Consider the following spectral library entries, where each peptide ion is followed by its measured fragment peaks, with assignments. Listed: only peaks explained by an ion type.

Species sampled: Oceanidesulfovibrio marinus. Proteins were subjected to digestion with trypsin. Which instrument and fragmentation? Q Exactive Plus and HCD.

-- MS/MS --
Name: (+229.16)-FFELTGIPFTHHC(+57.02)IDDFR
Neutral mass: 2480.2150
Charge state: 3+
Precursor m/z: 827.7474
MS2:
1. 322.187; 100% y2
2. 924.502; 35% b6
3. 1037.587; 29% b7
4. 110.072; 25% H immonium
5. 722.825; 20% y11++
6. 962.415; 17% y7
7. 1080.525; 15% b16++
8. 230.170; 13% intact tag
9. 825.356; 12% y6
10. 653.348; 12% b3
11. 1444.641; 11% y11
12. 175.119; 10% y1
13. 437.212; 9% y3
14. 1009.593; 7% a7
15. 481.711; 7% y7++
16. 867.480; 7% b5
17. 1099.472; 7% y8
18. 766.433; 7% b4
19. 550.240; 6% y8++
20. 377.238; 6% b1
21. 120.081; 6% F immonium
22. 346.176; 6% PFT internal
23. 245.128; 5% PF internal
24. 217.133; 5% PF-CO internal
25. 600.762; 5% y9++
26. 665.323; 4% y5
27. 906.491; 4% b6-H2O
28. 524.307; 4% b2
29. 1200.522; 4% y9
30. 1023.011; 4% b15++
31. 305.160; 3% y2-NH3
32. 328.167; 3% PFT-H2O internal
33. 821.740; 3% prec-H2O+++
34. 1347.585; 3% y10
Match probability: 0.99

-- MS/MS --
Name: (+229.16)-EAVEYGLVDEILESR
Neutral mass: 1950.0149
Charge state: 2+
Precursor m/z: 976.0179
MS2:
1. 262.151; 100% y2
2. 658.360; 74% b4
3. 746.404; 70% y6
4. 359.212; 70% b1
5. 430.249; 67% b2
6. 529.318; 57% b3
7. 230.170; 42% intact tag
8. 1293.669; 34% y11
9. 1205.626; 33% b9
10. 175.119; 31% y1
11. 821.424; 30% b5
12. 1422.712; 28% y12
13. 1130.607; 27% y10
14. 991.531; 25% b7
15. 617.361; 23% y5
16. 1592.809; 23% y14
17. 331.217; 21% a1
18. 878.446; 21% b6
19. 967.011; 21% prec-H2O++
20. 1334.667; 18% b10
21. 1090.597; 15% b8
22. 1521.779; 15% y13
23. 402.255; 14% a2
24. 1447.752; 12% b11
25. 501.322; 12% a3
26. 960.500; 10% y8
27. 1689.883; 10% b13
28. 504.277; 10% y4
29. 861.430; 9% y7
30. 245.124; 9% y2-NH3
31. 391.193; 9% y3
32. 244.138; 8% y2-H2O
33. 630.364; 8% a4
34. 1073.587; 6% y9
35. 793.425; 6% a5
36. 487.250; 6% y4-NH3
37. 344.145; 5% VDE internal
38. 245.076; 5% DE internal
39. 158.092; 5% y1-NH3
40. 112.087; 5% R-NH3 immonium
41. 1560.835; 5% b12
42. 728.393; 4% y6-H2O
43. 374.167; 4% y3-NH3
44. 1776.900; 4% b14
Match probability: 0.99

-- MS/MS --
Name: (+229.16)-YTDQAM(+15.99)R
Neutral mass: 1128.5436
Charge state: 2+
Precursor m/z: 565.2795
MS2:
1. 533.280; 100% prec-CH4SO++
2. 609.308; 14% b3
3. 457.251; 11% y4-CH4SO
4. 175.119; 10% y1
5. 230.170; 8% intact tag
6. 808.404; 4% b5
7. 158.092; 4% y1-NH3
8. 737.363; 2% b4
9. 521.248; 2% y4
10. 365.237; 2% a1
11. 112.087; 2% R-NH3 immonium
12. 393.233; 1% b1
Match probability: 0.98

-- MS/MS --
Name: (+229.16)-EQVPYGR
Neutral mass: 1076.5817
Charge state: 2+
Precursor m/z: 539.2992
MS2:
1. 586.339; 100% b3
2. 175.119; 71% y1
3. 487.270; 54% b2
4. 230.170; 40% intact tag
5. 359.212; 34% b1
6. 492.255; 33% y4
7. 719.383; 30% y6
8. 475.229; 30% y4-NH3
9. 558.344; 26% a3
10. 215.113; 26% y2-NH3
11. 158.092; 26% y1-NH3
12. 846.455; 19% b5
13. 112.087; 17% R-NH3 immonium
14. 530.291; 16% prec-H2O++
15. 331.217; 15% a1
16. 903.475; 15% b6
17. 233.128; 13% PY-CO internal
18. 591.322; 12% y5
19. 261.123; 11% PY internal
20. 318.144; 9% PYG internal
21. 378.176; 6% y3-NH3
22. 232.140; 5% y2
23. 157.108; 5% y1-H2O
24. 459.276; 5% a2
Match probability: 0.98